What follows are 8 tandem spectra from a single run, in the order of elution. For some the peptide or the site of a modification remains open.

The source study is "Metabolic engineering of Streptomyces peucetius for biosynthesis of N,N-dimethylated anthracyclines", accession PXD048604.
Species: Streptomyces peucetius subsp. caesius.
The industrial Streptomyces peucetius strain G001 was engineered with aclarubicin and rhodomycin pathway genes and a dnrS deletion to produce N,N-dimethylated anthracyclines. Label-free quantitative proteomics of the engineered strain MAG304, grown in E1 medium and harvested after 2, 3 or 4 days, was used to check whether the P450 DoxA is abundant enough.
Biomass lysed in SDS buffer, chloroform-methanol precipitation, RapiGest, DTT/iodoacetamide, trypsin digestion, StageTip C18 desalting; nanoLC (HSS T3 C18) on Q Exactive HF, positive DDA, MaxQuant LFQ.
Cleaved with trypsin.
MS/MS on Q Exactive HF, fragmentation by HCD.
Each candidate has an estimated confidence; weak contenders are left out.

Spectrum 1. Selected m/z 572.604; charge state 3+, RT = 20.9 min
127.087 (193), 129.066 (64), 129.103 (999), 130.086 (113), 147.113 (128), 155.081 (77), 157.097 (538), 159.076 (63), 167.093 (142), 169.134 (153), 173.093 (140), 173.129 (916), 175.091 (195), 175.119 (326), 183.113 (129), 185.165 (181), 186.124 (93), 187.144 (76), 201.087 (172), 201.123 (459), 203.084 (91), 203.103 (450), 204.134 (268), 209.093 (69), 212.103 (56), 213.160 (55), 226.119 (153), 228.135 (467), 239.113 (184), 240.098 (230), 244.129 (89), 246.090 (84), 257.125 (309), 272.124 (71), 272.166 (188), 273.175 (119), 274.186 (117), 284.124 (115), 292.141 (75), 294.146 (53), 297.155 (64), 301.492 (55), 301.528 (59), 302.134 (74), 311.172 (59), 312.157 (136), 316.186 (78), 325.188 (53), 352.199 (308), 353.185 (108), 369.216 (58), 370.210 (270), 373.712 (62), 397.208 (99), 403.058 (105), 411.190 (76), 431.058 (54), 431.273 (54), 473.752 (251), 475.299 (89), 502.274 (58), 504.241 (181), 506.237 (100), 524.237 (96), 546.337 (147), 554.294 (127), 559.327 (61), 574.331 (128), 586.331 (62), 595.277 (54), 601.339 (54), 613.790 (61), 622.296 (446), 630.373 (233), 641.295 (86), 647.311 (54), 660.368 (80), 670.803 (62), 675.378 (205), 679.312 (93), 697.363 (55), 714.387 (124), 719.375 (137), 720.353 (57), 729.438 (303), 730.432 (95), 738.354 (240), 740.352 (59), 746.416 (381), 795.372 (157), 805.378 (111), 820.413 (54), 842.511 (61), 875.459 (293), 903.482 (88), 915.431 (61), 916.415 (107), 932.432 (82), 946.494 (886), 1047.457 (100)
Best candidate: GVAMNPVDH(+57.02)PHGGGEGK
Conf.: more likely than not
Alternative assignments: none in contention
Peak annotations:
129.103,a2
130.086,y1-NH3
147.113,y1
157.097,b2
167.093,y3(2+)
186.124,y2-H2O
204.134,y2
228.135,b3
292.141,internal PHG
311.172,internal NPV
312.157,internal PVD
504.241,y6
506.237,internal PVDH(+57.02)
524.237,y10(2+)
622.296,y12(2+)
641.295,y7
670.803,y13-NH3(2+)
679.312,y13(2+)
738.354,y8
740.352,internal PVDH(+57.02)PH
932.432,y9
1047.457,y10

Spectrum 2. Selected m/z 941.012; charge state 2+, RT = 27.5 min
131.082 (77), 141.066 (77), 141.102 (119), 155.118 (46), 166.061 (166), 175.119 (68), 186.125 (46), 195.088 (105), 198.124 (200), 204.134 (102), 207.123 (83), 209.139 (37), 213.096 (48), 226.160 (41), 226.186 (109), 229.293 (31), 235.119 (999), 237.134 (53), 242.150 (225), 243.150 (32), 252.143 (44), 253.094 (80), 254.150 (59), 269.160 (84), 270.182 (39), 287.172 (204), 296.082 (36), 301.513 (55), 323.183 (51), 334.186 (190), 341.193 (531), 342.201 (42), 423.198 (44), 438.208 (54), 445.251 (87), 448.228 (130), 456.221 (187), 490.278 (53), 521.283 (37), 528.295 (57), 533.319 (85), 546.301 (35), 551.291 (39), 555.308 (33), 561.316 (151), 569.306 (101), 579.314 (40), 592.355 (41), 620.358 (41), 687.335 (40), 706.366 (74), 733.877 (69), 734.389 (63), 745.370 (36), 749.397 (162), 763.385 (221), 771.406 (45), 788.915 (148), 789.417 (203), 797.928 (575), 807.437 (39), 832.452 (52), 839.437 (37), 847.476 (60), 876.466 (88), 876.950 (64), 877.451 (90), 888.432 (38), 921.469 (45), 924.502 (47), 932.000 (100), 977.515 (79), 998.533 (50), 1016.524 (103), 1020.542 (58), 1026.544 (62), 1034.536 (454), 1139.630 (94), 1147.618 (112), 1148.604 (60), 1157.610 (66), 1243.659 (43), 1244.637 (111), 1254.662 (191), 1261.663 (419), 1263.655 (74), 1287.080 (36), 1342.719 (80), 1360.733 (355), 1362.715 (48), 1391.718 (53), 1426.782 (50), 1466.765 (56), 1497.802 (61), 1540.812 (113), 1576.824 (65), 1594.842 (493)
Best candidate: (+57.02)-TKPHVNIGTIGHIDHGK
Conf.: about even
Alternative assignments: TK(+57.02)PHVNIGTIGHIDHGK (less likely)
The fragments leave the site open.
Peak annotations, taking the likeliest candidate:
131.082,a1
186.125,y2-H2O
195.088,internal GH
204.134,y2
207.123,internal PH-CO
209.139,internal HV-CO
235.119,internal PH
237.134,internal HV
253.094,internal DH
269.160,b2-H2O
287.172,b2
323.183,y3-H2O
334.186,internal PHV
341.193,y3
423.198,internal GHID
438.208,y4-H2O
448.228,internal PHVN
456.221,y4
521.283,b4
551.291,y5-H2O
561.316,internal PHVNI
569.306,y5
706.366,y6
734.389,b6
745.370,y7-H2O
749.397,y14(2+)
763.385,y7
788.915,y15-H2O(2+)
789.417,y15-NH3(2+)
797.928,y15(2+)
839.437,b15(2+)
847.476,b7
876.466,y8
932.000,p-H2O(2+)
977.515,y9
1016.524,y10-H2O
1034.536,y10
1147.618,y11
1243.659,y12-H2O
1244.637,y12-NH3
1261.663,y12
1342.719,y13-H2O
1360.733,y13
1497.802,y14
1540.812,b14
1576.824,y15-H2O
1594.842,y15

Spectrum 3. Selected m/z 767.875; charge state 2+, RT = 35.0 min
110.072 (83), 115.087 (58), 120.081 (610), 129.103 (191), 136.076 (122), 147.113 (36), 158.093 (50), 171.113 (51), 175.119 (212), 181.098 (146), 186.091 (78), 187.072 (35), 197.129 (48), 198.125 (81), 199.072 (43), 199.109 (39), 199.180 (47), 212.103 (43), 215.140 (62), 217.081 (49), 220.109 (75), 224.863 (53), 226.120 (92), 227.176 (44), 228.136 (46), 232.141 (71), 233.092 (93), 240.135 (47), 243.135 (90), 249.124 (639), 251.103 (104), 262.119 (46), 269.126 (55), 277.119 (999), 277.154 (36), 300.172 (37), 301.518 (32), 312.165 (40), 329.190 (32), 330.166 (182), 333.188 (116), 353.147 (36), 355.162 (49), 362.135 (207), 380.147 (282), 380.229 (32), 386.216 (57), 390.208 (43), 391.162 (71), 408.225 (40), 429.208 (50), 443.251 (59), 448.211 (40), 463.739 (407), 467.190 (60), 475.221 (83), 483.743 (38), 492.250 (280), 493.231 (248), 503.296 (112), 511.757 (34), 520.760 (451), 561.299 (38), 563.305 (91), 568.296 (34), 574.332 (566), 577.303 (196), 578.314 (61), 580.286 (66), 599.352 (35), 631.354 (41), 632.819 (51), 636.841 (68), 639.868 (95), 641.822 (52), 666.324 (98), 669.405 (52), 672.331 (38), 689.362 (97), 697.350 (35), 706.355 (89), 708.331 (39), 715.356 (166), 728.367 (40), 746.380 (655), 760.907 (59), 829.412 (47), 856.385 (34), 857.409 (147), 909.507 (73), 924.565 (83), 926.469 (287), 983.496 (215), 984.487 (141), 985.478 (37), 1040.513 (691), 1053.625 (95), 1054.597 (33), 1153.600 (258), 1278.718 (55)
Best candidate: not identified

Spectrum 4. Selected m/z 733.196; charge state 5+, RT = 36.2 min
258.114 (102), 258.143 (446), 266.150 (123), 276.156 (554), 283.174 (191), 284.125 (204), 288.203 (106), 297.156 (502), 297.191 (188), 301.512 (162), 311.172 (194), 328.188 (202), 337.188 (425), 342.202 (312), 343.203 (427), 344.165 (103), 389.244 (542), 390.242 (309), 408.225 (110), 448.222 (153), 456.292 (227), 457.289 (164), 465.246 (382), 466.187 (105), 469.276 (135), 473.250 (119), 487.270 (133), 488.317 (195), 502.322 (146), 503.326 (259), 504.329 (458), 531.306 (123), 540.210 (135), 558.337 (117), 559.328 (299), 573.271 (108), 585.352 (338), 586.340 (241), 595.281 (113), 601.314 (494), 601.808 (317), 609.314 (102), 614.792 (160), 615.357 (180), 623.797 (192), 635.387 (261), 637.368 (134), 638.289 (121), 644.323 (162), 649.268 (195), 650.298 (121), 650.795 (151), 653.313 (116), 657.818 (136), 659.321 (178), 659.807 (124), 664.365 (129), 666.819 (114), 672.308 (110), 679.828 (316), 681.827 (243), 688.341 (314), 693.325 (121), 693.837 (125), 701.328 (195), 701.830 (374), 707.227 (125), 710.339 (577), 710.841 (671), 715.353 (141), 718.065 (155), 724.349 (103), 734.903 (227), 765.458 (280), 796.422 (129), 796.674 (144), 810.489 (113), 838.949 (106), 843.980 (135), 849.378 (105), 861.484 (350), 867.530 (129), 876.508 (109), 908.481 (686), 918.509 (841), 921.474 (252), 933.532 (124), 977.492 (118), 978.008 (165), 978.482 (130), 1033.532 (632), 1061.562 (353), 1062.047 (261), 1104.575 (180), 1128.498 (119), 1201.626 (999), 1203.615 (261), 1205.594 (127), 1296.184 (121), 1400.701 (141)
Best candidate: AAPAPAPAQPAKPAATKPAPAAKADAQPADGPEFVTLR picked at isotope +1
Conf.: about even
Alternative assignments: AAPAPAPAQPAKPAATKPAPAAKADAQ(+0.98)PADGPEFVTLR (less likely); AAPAPAPAQ(+0.98)PAKPAATKPAPAAKADAQPADGPEFVTLR (less likely)
The 1 Da shift has two readings: isotope or deamidation.
Peak annotations, taking the likeliest candidate:
266.150,internal PAP
284.125,internal PAD
288.203,y2
297.156,internal PAQ
297.191,internal PAK
311.172,b4
337.188,internal APAP
389.244,y3
408.225,b5
465.246,internal PAPAQ
469.276,internal PAATK
488.317,y4
601.314,y11(2+)
635.387,y5
861.484,y7
918.509,y8
977.492,y19(2+)
1033.532,y9
1061.562,y21(2+)
1104.575,y10
1201.626,y11
1400.701,y13

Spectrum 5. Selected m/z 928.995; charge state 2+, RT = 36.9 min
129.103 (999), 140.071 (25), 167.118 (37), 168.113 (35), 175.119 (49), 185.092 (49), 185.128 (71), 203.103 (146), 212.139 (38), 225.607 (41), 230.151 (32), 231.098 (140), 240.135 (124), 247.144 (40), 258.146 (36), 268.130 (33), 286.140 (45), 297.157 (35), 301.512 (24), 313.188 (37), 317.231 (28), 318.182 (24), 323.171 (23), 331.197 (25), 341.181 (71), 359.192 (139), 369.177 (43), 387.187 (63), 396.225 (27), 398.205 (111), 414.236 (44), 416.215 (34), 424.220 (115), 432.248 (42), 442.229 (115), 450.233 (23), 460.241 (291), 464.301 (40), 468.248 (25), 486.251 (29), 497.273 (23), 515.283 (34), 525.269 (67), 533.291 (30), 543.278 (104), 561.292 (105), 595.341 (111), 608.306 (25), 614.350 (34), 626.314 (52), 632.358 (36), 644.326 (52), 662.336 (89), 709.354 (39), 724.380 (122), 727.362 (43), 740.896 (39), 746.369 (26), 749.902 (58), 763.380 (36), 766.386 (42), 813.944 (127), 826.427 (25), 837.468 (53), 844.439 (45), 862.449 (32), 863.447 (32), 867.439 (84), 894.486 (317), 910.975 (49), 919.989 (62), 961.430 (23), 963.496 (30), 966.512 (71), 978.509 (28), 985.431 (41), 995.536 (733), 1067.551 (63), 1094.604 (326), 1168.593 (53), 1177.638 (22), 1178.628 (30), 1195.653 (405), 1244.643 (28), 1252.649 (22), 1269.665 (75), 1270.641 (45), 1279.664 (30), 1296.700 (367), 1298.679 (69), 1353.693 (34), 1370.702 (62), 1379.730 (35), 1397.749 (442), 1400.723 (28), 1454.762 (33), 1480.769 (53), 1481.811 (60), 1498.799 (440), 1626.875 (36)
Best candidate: TEKTTTTVTGIEMFR(+14.02)K
Conf.: highly likely
Alternative assignments: none in contention
Mods: methylation on R15 | Calculated monoisotopic mass: 1855.9713 Da | Intensity explained: 74% | Source protein: Elongation factor Tu (tuf, A0ABY6ICY7)
Peak annotations:
129.103,y1-H2O
203.103,a2
212.139,internal KT-H2O
230.151,internal KT
231.098,b2
240.135,internal EK-H2O
258.146,internal EK
317.231,y2
331.197,a3
341.181,b3-H2O
359.192,b3
432.248,a4
442.229,b4-H2O
460.241,b4
464.301,y3
533.291,a5
543.278,b5-H2O
561.292,b5
595.341,y4
644.326,b6-H2O
662.336,b6
724.380,y5
740.896,y13-H2O(2+)
749.902,y13(2+)
763.380,b7
813.944,y14(2+)
837.468,y6
844.439,b8-H2O
862.449,b8
863.447,b8 M+1
894.486,y7
919.989,p-H2O(2+)
963.496,b9
978.509,y8-NH3
995.536,y8
1094.604,y9
1177.638,y10-H2O
1178.628,y10-NH3
1195.653,y10
1244.643,b12-H2O
1279.664,y11-NH3
1296.700,y11
1379.730,y12-H2O
1397.749,y12
1480.769,y13-H2O
1498.799,y13
1626.875,y14

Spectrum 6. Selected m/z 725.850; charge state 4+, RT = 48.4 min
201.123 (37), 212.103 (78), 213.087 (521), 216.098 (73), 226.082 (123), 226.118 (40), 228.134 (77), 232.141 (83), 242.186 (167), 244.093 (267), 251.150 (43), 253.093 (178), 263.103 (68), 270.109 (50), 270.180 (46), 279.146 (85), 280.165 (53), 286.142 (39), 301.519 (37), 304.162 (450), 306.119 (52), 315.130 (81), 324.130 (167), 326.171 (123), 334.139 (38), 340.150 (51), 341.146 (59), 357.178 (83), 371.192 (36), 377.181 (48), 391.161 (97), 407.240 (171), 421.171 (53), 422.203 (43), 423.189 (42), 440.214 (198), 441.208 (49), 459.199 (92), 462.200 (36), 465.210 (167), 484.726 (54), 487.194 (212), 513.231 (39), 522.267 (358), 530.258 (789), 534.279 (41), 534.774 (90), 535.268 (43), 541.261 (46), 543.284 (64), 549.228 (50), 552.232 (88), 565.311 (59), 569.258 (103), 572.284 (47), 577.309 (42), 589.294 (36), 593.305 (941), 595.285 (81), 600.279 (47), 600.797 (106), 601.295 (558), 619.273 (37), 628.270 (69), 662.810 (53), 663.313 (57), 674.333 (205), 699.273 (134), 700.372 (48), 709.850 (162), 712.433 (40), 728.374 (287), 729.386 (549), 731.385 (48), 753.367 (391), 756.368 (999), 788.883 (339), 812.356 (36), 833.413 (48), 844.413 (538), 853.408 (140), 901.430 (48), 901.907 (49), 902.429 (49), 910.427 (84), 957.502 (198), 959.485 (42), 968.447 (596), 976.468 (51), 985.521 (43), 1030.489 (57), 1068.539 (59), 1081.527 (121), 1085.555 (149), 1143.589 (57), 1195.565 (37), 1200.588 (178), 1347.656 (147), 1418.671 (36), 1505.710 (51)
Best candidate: (+57.02)-VLHDAYPDLNEASAFDQIDKAPEER
Conf.: more likely than not
Alternative assignments: none in contention
Peak annotations:
213.087,internal PD
216.098,internal NE-CO
226.082,internal NE-H2O
228.134,internal LN
242.186,a2
244.093,internal NE
251.150,internal LH
253.093,internal HD
263.103,internal FD
270.180,b2
304.162,y2
315.130,internal NEA
324.130,internal HDA
326.171,internal PDL
334.139,internal AFD
357.178,internal LNE
377.181,internal ASAF
391.161,internal FDQ
407.240,b3
421.171,internal SAFD
440.214,internal PDLN
462.200,internal AFDQ
484.726,b8(2+)
487.194,internal HDAY
513.231,y4-NH3
522.267,b4
530.258,y4
534.279,y9-H2O(2+)
534.774,y9-NH3(2+)
543.284,y9(2+)
565.311,a5
569.258,internal PDLNE
589.294,b10-H2O(2+)
593.305,b5
600.797,y10(2+)
601.295,y5
662.810,b11(2+)
663.313,b11(2+) M+1
674.333,y11(2+)
709.850,y12(2+)
728.374,a6
729.386,y6
753.367,y13(2+)
756.368,b6
788.883,y14(2+)
844.413,y7
901.430,y16-H2O(2+)
901.907,y16-NH3(2+)
910.427,y16(2+)
957.502,y8
968.447,b8
1068.539,y9-NH3
1081.527,b9
1085.555,y9
1195.565,b10
1200.588,y10
1347.656,y11
1505.710,y13

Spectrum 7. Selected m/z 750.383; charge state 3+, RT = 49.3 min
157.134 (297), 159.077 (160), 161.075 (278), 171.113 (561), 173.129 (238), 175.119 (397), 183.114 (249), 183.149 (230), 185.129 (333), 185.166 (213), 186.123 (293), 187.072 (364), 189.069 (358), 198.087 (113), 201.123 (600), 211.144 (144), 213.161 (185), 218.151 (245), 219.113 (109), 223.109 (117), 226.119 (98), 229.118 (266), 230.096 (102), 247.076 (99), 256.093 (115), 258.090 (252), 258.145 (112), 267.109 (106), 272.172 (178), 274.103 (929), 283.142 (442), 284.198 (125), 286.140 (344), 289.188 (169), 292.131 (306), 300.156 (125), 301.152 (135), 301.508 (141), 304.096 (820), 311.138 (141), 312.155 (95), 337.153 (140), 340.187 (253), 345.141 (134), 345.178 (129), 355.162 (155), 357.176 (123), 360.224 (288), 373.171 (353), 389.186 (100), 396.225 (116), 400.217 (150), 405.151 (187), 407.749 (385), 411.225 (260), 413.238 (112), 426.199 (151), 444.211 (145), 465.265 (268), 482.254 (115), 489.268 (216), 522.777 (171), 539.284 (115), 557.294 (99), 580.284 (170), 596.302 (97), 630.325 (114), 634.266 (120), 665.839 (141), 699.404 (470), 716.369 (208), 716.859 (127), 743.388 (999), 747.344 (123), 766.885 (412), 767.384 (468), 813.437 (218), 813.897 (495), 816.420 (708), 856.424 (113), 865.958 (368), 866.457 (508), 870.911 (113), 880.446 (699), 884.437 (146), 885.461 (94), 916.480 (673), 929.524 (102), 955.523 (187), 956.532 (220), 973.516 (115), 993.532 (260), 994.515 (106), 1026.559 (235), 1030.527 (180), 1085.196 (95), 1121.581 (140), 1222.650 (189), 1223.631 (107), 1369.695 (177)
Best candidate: GMDITVVTTATNDDEGRALLR picked at isotope +1
Conf.: almost certain
Alternative assignments: none in contention
Mods: none | Calculated monoisotopic mass: 2247.1165 Da | Intensity explained: 27% | Source protein: Large ribosomal subunit protein uL5 (rplE, A0ABY6IA52)
Peak annotations:
161.075,a2
175.119,y1
189.069,b2
304.096,b3
407.749,y7(2+)
465.265,y8(2+)
522.777,y9(2+)
630.325,y11(2+)
665.839,y12(2+)
716.369,b7
766.885,y14(2+)
767.384,y14(2+) M+1
816.420,y15(2+)
865.958,y16(2+)
866.457,y16(2+) M+1
916.480,y17(2+)
929.524,y8
1030.527,y19(2+)

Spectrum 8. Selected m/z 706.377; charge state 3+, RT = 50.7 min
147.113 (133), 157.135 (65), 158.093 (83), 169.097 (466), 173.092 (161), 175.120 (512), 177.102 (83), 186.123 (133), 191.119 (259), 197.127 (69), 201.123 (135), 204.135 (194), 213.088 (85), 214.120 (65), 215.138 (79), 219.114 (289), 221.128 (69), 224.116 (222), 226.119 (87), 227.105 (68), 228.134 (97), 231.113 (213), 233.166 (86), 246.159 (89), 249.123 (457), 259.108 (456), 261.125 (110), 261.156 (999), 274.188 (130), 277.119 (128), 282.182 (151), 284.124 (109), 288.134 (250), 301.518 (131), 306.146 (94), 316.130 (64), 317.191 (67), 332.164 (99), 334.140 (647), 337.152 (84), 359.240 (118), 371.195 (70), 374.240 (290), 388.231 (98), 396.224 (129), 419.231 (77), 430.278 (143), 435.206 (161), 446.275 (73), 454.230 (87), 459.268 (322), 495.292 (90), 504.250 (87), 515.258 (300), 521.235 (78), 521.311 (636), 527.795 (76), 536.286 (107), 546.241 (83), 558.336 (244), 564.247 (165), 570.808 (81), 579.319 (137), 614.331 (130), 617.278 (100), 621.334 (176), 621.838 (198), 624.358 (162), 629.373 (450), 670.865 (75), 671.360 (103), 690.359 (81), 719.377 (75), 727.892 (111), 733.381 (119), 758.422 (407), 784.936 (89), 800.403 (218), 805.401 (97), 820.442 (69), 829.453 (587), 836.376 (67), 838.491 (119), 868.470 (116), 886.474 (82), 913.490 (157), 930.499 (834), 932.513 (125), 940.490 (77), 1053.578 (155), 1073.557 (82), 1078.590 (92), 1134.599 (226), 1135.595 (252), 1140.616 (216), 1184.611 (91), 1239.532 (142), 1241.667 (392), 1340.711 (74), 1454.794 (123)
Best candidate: FAYPAINVTSSQTLH(+57.02)AALR
Conf.: highly likely
Alternative assignments: none in contention
Mods: carbamidomethylation on H15 | Calculated monoisotopic mass: 2116.1065 Da | Intensity explained: 20% | Source protein: Fructose-bisphosphate aldolase (fbaA, A0ABY6I8X1)
Peak annotations:
158.093,y1-NH3
175.120,y1
191.119,a2
219.114,b2
359.240,y3
430.278,y4
570.808,y10(2+)
579.319,y16(3+)
621.334,y11(2+)
621.838,y11(2+) M+1
624.358,y5
670.865,y12(2+)
719.377,y13-NH3(2+)
727.892,y13(2+)
838.491,y7
868.470,y16(2+)
1053.578,y9
1140.616,y10
1241.667,y11
1340.711,y12
1454.794,y13